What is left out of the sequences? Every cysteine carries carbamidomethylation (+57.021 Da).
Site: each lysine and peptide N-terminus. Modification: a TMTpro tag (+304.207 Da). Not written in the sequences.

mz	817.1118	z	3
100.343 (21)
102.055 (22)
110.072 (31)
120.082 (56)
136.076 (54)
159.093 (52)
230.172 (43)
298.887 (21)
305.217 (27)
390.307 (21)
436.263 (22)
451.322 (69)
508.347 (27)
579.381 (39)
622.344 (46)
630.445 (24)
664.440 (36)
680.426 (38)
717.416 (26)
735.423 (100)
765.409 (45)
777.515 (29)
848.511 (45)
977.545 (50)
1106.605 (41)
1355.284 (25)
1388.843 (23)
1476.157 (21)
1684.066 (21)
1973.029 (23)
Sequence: ETSILEEYSINWTQK, firm
Modifications: only the fixed ones | Calculated mass: 2448.3034 Da | Error: +4.2 ppm | Matched intensity: 56% | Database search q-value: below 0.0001 | Neutral mass: 2448.314 Da
Annotation: {"y1 +K": 451.32, "y2 +Q": 579.38, "y3 +T": 680.43, "b3 +ETS": 622.34, "b4 +I": 735.42, "b5 +L": 848.51, "b6 +E": 977.55, "b7 +E": 1106.61, "b4-H2O": 717.42, "imm. E": 102.06, "imm. Y": 136.08, "imm. W": 159.09, "intact tag": 305.22}

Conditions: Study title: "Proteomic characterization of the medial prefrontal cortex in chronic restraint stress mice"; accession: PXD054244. The sample derives from Mus musculus. Recorded for this sample: material: medial prefrontal cortex. The enzyme used for digestion was trypsin. Tandem mass spectra were obtained on Orbitrap Fusion Lumos.